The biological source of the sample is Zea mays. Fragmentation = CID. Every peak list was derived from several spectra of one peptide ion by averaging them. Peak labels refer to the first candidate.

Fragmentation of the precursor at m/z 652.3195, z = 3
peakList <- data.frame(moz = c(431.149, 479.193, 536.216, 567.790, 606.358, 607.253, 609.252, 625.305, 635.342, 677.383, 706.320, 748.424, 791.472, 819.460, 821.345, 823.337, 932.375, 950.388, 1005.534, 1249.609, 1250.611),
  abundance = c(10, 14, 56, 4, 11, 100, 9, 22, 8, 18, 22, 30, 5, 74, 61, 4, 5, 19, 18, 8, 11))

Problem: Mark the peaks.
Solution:
| m/z | ion |
|---|---|
| 431.149 | internal WED |
| 479.193 | y4 |
| 536.216 | y5 |
| 567.790 | b10²⁺ |
| 606.358 | b5 |
| 607.253 | y6 |
| 625.305 | b11²⁺ |
| 677.383 | b6 |
| 706.320 | y7 |
| 748.424 | b7 |
| 791.472 | a8 |
| 819.460 | b8 |
| 821.345 | y8 |
| 932.375 | y9-H2O |
| 950.388 | y9 |
| 1005.534 | b9 |
| 1249.609 | b11 |
| 1250.611 | b11 13C |

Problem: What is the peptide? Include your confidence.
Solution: LLHELAAAWEDVAGC(+57.02)GSR
Match confidence: 99%
Alternative assignments: n/a

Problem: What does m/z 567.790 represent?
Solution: m/z 567.790 is assigned as b10²⁺, that is, the first 10 residues (LLHELAAAWE), charge 2+.

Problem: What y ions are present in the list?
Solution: y4, y5, y6, y7, y8 and y9.

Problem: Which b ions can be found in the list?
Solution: b5, b6, b7, b8, b9, b10 and b11.